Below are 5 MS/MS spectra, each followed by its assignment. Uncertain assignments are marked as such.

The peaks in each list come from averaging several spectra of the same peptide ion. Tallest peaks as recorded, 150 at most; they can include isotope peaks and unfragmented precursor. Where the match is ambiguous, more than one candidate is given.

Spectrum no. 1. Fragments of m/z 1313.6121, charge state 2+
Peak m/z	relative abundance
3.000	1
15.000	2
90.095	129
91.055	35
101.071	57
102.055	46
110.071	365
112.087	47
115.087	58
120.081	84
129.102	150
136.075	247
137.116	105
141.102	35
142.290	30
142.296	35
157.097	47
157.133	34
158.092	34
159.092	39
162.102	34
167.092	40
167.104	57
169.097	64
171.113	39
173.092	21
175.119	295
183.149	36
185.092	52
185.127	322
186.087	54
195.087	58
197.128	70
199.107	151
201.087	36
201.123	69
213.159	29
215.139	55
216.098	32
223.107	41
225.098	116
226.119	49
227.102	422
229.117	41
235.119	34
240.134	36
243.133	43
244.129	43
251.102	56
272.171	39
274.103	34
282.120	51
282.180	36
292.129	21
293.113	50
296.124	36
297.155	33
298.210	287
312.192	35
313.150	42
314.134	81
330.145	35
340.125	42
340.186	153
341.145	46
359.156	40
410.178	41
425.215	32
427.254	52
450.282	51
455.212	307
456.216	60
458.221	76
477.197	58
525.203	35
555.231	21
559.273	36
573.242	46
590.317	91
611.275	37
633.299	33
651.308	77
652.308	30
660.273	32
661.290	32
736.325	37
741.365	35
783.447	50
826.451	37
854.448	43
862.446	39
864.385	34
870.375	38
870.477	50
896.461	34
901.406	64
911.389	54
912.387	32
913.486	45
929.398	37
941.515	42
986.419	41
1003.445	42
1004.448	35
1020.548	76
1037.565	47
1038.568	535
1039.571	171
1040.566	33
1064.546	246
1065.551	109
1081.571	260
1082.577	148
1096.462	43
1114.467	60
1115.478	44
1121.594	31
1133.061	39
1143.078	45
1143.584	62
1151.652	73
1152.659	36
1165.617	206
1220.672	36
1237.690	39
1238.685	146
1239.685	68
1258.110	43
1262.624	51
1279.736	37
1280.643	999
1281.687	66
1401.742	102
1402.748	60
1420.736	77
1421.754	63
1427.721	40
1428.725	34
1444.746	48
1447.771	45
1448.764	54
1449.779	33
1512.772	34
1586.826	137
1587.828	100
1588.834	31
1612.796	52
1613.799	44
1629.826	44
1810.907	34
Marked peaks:
Imm-Q 101.071
Imm-E 102.055
Imm-H 110.071
Imm-Y 136.075
a2 223.107
b2 251.102
b3-H2O 330.145
b4 477.197
a8 901.406
b8-H2O 911.389
b8-H2O isotope 912.387
b8 929.398
b9 986.419
b10-H2O 1096.462
Best match: YSPELDSHGQY(carb)SLPASGK(carb)YELR(carb), tentative, 60%; or none of these, tentative, 40%

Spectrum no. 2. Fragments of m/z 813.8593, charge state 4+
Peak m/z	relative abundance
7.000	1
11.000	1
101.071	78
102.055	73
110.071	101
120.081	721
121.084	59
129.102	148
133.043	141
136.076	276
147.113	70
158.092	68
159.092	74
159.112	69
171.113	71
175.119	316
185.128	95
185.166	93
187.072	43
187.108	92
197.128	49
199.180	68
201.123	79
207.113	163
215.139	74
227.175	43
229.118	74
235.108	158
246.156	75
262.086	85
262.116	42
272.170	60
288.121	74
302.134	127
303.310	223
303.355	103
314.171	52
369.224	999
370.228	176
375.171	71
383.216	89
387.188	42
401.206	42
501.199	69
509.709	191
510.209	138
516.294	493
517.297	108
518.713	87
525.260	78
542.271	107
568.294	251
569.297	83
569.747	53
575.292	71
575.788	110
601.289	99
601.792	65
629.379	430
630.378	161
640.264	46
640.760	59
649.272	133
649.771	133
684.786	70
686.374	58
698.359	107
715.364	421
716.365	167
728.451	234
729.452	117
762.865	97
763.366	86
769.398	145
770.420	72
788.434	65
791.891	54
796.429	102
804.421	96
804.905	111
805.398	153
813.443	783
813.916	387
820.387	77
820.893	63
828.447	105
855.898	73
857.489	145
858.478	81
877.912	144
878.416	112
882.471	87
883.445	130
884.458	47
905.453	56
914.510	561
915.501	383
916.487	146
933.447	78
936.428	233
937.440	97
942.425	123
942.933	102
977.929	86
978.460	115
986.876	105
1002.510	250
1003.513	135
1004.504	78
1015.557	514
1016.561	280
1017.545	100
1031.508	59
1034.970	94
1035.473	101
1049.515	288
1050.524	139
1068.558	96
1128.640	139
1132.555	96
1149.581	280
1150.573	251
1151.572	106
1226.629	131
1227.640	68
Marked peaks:
a1 101.071
Imm-E 102.055
Imm-H 110.071
Imm-F 120.081
Imm-F isotope 121.084
y1-NH3 158.092
y1 175.119
y2 246.156
y3 383.216
y5 568.294
y5 isotope 569.297
y10^2 575.292
b11-H2O^2 640.760
y6 715.364
y6 isotope 716.365
y14^2 820.387
y14^2 isotope 820.893
y7 828.447
y15^2 877.912
y15^2 isotope 878.416
y16^2 942.425
y16^2 isotope 942.933
b17-H2O^2 986.876
y9 1002.510
y9 isotope 1003.513
y9 2nd isotope 1004.504
y18^2 1034.970
y18^2 isotope 1035.473
y10-NH3 1132.555
y10 1149.581
y10 isotope 1150.573
y10 2nd isotope 1151.572
Best match: QFHHGDGQS(carb)FNAEDFDDIFSSIFGQHAR, firm, 99%
Explained intensity: 27%
Order not shown by the fragments: Q1-F10, N11-A12, F15-I18, G24-Q25

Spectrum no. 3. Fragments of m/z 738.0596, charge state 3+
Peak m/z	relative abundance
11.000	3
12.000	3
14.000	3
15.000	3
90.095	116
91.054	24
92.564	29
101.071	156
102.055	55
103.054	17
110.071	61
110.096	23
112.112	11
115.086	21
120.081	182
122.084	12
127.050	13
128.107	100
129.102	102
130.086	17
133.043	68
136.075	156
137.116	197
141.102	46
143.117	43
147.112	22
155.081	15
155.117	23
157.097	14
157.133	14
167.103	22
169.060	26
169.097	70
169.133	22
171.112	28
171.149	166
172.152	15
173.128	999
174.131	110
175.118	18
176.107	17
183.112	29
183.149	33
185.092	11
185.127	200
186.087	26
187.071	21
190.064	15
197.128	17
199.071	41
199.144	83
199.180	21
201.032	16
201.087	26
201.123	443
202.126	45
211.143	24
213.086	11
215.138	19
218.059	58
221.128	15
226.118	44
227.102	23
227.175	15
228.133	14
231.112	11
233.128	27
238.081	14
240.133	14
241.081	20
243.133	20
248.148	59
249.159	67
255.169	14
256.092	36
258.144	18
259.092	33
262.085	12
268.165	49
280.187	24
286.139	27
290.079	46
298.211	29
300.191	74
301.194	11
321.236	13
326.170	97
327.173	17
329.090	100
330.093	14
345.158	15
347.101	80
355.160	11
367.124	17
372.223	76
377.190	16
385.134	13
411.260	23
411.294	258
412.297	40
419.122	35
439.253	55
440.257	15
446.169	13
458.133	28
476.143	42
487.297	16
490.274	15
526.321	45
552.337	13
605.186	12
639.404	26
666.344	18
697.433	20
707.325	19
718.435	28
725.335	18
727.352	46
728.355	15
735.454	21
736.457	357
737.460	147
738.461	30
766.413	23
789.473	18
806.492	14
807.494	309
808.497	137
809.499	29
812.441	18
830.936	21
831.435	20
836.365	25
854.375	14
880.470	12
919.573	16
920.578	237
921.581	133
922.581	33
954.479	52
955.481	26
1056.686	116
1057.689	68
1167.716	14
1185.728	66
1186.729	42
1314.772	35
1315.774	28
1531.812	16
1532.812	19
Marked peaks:
Imm-E 102.055
Imm-C(cam) 133.043
a2 173.128
a2 isotope 174.131
b2-H2O 183.112
b2 201.123
b2 isotope 202.126
int. VEG 286.139
int. VVV 298.211
b3 300.191
b3 isotope 301.194
int. PLD 326.170
int. PLD isotope 327.173
int. EGC(cam)-H2O 329.090
int. EGC(cam)-H2O isotope 330.093
int. EGC(cam) 347.101
int. PLDL 439.253
int. PLDL isotope 440.257
int. VEGC(cam) 446.169
int. C(cam)EE(cam)-H2O 458.133
int. C(cam)EE(cam) 476.143
int. PLDLI 552.337
b7-H2O 727.352
b7-H2O isotope 728.355
Best match: TVVVEGC(cam)EE(cam)K(cam)LAPLDLIR(cam), speculative, 15%; or TVVVEGC(cam)E(cam)EK(cam)LAPLDLIR(cam), speculative, 15%; or TVVVE(cam)GC(cam)EEK(cam)LAPLDLIR(cam), speculative, 10%; or TVVVEGC(cam)EEK(cam)LAPLD(cam)LIR(cam), speculative, 10%; or none of these, tentative, 50%

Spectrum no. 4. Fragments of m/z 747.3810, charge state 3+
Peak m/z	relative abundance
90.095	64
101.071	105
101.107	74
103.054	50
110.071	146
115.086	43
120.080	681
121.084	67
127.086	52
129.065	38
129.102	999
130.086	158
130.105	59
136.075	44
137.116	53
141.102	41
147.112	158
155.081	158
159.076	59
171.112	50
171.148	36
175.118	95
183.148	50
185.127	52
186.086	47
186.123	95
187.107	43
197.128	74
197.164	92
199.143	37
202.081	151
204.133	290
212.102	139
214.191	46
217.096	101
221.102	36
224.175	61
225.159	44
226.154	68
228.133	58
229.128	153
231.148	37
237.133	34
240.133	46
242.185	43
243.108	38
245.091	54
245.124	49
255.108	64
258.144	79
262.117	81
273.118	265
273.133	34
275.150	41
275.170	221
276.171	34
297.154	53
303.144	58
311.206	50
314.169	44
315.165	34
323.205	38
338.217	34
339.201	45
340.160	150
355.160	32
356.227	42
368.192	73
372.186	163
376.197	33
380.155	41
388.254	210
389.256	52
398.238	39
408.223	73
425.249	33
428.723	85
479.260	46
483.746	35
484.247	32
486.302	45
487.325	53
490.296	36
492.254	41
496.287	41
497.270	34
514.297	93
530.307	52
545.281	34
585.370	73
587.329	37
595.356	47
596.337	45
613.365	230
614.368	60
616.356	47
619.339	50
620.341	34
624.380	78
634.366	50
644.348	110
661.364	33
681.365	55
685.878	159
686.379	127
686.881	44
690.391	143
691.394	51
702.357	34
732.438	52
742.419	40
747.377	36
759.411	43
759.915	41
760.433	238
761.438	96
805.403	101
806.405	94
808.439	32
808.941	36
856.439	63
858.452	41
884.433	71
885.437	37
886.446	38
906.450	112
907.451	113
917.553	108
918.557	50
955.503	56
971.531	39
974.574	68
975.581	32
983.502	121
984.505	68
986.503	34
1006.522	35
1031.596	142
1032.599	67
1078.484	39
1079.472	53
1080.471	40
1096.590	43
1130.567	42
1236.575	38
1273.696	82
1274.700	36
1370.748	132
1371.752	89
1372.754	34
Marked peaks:
Imm-K 101.107
Imm-F 120.080
Imm-F isotope 121.084
y1 175.118
b2-NH3 245.091
b2 262.117
y4 490.296
y5 619.339
y5 isotope 620.341
prec^3 747.377
y7 805.403
y7 isotope 806.405
y8 906.450
y8 isotope 907.451
Best match: FNPPK(+8)VEGKDDVTGEELTTR, good, 90%
Explained intensity: 13%
Order not shown by the fragments: F1-N2, P3-V12, G14-E15, L17-T19

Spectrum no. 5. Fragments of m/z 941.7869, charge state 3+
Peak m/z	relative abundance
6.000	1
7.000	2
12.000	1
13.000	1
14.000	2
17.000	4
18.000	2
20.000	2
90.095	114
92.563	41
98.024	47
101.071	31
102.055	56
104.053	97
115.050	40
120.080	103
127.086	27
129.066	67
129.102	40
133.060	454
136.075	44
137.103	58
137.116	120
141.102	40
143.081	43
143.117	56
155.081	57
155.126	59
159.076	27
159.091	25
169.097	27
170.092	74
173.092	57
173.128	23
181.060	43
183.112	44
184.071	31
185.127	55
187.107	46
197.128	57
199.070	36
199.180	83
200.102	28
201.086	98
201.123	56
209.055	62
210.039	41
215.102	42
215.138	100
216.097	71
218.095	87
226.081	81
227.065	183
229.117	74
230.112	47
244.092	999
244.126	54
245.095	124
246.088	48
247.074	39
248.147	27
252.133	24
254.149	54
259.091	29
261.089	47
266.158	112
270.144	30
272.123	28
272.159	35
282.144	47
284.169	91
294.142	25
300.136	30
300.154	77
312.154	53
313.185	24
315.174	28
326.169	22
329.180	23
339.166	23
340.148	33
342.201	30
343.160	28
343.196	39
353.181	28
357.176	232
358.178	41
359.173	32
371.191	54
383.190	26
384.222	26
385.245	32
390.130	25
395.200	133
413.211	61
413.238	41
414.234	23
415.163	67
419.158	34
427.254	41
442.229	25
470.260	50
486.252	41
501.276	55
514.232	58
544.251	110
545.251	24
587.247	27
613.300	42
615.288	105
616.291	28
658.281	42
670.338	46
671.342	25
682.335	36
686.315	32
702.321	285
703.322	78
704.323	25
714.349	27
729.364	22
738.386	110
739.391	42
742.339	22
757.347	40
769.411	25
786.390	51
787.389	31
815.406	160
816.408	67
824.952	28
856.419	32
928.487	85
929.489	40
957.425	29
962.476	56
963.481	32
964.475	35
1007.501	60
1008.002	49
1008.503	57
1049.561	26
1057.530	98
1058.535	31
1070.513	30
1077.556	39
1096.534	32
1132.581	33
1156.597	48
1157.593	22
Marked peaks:
Imm-Q 101.071
Imm-E 102.055
Imm-M 104.053
y1-NH3 173.092
a2 216.097
b2-H2O 226.081
b2-NH3 227.065
b2 244.092
b2 isotope 245.095
int. ISA-H2O 254.149
int. ISA 272.159
int. EAV-H2O 282.144
int. EAV 300.154
int. AVAA 313.185
a3 329.180
b3-H2O 339.166
b3-NH3 340.148
int. VEL 342.201
b3 357.176
b3 isotope 358.178
int. EAVA 371.191
int. LISA 385.245
int. IEAV 413.238
int. IEAV isotope 414.234
int. IIEA 427.254
b4 470.260
b6 670.338
b6 isotope 671.342
y12-H2O^2 702.321
b7 769.411
y8-NH3 962.476
y8-NH3 isotope 963.481
y8-NH3 2nd isotope 964.475
Best match: DQIIEAVAAMS(carb)VMDVVELISAM(ox)EEK(carb), speculative, 20%; or DQIIEAVAAM(ox)S(carb)VMDVVELISAMEEK(carb), speculative, 20%; or DQIIEAVAAMS(carb)VM(ox)DVVELISAMEEK(carb), speculative, 15%; or none of these, tentative, 45%

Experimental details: This one is from Escherichia coli. The fragmentation method was HCD.